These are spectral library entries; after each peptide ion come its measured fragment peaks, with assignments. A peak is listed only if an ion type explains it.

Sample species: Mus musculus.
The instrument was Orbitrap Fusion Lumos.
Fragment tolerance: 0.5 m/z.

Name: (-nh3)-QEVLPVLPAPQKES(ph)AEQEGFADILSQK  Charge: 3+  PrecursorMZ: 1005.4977
(129.10,3975) (y(1)-H2O)
(138.10,4197) (y(2)++)
(147.11,2563) (y(1))
(213.07,1903) (a(2))
(258.15,4777) (y(2)-NH3)
(275.16,2047) (y(2))
(340.19,8876) (b(3))
(362.10,9999) (y(3))
(363.02,2052) (y(3) iso1)
(425.24,4287) (a(4))
(453.22,9861) (b(4))
(454.27,2794) (b(4) iso1)
(475.32,4841) (y(4))
(476.20,1834) (y(4) iso1)
(522.32,1511) (a(5))
(550.41,3615) (b(5))
(588.45,3736) (y(5))
(589.40,1852) (y(5) iso1)
(621.36,1548) (a(6))
(649.34,2314) (b(6))
(703.46,3082) (y(6))
(756.55,1683) (y(7)-H2O)
(774.37,2934) (y(7))
(921.52,2073) (y(8))
(978.50,4462) (y(9))
(994.32,9676) (y(17)++ or y(18)-H3PO4++)
(1029.58,1668) (y(19)-H3PO4++)
(1107.45,2725) (y(10) or b(21)-H3PO4++)
(1232.78,2321) (y(23)-H3PO4++)
Reliability: near certain, 99%

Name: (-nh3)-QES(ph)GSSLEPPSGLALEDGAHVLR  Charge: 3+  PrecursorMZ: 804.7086
(157.09,572) (y(1)-H2O)
(175.13,765) (y(1))
(213.11,482) (a(2))
(288.19,874) (y(2))
(310.07,1387) (b(3)-H3PO4)
(367.11,3088) (b(4)-H3PO4)
(368.09,954) (b(4)-H3PO4 iso1)
(387.20,509) (y(3))
(408.10,738) (b(3))
(454.22,998) (b(5)-H3PO4)
(455.19,412) (b(5)-H3PO4 iso1)
(465.12,534) (b(4))
(524.24,1470) (y(4) or a(5))
(534.11,646) (b(5)-H2O)
(552.17,628) (b(5))
(652.42,1953) (y(6))
(717.82,1343) (y(14)++)
(766.69,9999) (y(15)++)
(880.45,499) (b(9)-H3PO4)
(896.49,1660) (y(8))
(897.44,757) (y(8) iso1)
(1009.56,1476) (y(9))
(1010.56,662) (y(9) iso1)
(1080.60,1592) (y(10))
(1250.82,485) (y(12))
(1337.75,575) (y(13))
(1338.83,564) (y(13) iso1)
(1434.74,451) (y(14))
Reliability: very likely, 95%